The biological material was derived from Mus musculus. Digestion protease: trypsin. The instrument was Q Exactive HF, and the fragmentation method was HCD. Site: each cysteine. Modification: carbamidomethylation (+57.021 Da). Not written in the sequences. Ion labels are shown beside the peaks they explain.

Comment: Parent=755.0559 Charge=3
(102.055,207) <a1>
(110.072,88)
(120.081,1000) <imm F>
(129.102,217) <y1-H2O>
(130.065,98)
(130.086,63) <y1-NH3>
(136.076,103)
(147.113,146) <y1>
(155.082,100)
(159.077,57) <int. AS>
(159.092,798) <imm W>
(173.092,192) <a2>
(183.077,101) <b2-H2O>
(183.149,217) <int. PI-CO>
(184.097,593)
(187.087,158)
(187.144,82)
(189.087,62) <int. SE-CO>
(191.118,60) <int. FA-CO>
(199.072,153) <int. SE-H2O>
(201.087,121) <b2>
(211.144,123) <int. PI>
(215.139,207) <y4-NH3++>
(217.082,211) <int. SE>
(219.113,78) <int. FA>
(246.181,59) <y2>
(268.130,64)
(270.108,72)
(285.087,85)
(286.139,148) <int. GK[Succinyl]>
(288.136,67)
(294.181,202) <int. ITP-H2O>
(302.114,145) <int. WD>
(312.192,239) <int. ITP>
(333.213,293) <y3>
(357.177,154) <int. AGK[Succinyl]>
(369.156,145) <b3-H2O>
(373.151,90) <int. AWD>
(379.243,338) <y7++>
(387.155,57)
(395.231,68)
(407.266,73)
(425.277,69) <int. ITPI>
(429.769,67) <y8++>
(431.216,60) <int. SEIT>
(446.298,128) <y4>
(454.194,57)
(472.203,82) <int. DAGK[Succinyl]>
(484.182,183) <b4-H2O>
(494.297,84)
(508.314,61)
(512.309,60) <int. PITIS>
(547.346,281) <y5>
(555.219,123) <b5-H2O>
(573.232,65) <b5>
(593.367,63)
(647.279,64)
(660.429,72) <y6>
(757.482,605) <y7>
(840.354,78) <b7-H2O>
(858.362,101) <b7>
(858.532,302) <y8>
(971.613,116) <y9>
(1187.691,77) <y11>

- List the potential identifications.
  - EAWDAGK[Succinyl]FASEITPITISVK	secure

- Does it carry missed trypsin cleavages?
  Missed sites: 0.